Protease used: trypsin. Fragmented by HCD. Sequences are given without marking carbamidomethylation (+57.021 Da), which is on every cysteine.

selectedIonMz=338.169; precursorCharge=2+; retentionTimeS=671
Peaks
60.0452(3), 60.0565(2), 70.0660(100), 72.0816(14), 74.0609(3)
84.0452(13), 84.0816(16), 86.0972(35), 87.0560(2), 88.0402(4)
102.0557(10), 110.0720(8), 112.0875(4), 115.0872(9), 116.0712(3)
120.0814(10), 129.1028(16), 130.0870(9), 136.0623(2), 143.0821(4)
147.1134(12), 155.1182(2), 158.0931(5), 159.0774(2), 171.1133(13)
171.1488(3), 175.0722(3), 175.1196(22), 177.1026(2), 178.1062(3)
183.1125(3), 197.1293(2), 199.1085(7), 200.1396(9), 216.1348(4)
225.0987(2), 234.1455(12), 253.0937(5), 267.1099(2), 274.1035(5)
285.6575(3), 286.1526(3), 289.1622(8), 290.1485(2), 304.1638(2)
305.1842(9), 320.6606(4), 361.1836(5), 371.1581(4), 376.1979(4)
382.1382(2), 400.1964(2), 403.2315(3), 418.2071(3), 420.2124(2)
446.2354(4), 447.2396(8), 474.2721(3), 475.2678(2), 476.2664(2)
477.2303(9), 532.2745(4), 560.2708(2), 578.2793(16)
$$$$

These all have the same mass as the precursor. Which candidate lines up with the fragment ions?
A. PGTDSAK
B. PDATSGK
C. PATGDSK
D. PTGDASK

Selected: D, PTGDASK.

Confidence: near certain
Ion assignments:
| m/z | ion |
|---|---|
| 60.0452 | Imm-S |
| 70.0660 | Imm-P |
| 74.0609 | Imm-T |
| 84.0816 | Imm-K-17 |
| 88.0402 | Imm-D |
| 129.1028 | y(1)-18 |
| 130.0870 | y(1)-17 |
| 147.1134 | y(1) |
| 159.0774 | int(TG) |
| 171.1133 | a(2) |
| 199.1085 | b(2) |
| 216.1348 | y(2)-18 |
| 234.1455 | y(2) |
| 274.1035 | int(TGD) |
| 305.1842 | y(3) |
| 371.1581 | b(4) |
| 420.2124 | y(4) |
| 477.2303 | y(5) |
| 560.2708 | y(6)-18 |
| 578.2793 | y(6) |